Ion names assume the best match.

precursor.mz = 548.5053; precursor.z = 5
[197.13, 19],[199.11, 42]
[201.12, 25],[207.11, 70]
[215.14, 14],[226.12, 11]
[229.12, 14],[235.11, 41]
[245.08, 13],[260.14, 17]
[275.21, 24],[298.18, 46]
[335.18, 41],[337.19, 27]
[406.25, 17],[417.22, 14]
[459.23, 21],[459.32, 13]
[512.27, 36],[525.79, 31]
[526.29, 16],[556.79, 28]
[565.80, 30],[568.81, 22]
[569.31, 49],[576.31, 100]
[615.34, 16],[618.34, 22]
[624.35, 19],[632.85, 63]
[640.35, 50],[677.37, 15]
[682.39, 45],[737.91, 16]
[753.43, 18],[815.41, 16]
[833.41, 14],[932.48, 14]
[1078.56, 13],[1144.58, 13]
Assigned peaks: 459.32 (y3); 525.79 (y8(2+)); 576.31 (y9(2+)); 632.85 (y10(2+)); 682.39 (y11(2+)); 199.11 (b2); 298.18 (b3); 737.91 (b14(2+)); 624.35 (y10-NH3(2+)); 565.80 (b11-H2O(2+)); 615.34 (b12-H2O(2+)); 677.37 (internal PVEHLT)
Likeliest peptide: TPVPVEHLTSSVQVITGEYIERRK
Certainty: 0.90
Formula: C121H200N34O38
Theoretical neutral mass: 2737.4763 Da
Error: +5.0 ppm
Protein: Putative Vitamin B12 transporter BtuB (NITMOv2_1830, A0A0K2GBC1)
Position in protein: 51-74
Species: Nitrospira moscoviensis
Measured neutral mass: 2737.490 Da
Order not shown by the fragments: T1-P2, P4-Q13, G17-E21, R22-K24

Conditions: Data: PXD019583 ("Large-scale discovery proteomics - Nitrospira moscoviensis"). The sample was sourced from Nitrospira moscoviensis. Sample conditions: strain: M-1; genome: NZ_CP011801.1; material: cells; medium: NOB mineral salts medium with nitrite; setting: membrane bioreactor, steady state; extract: membrane protein fraction (DDM solubilised). The proteins were cleaved with trypsin. Instrument used: Q Exactive.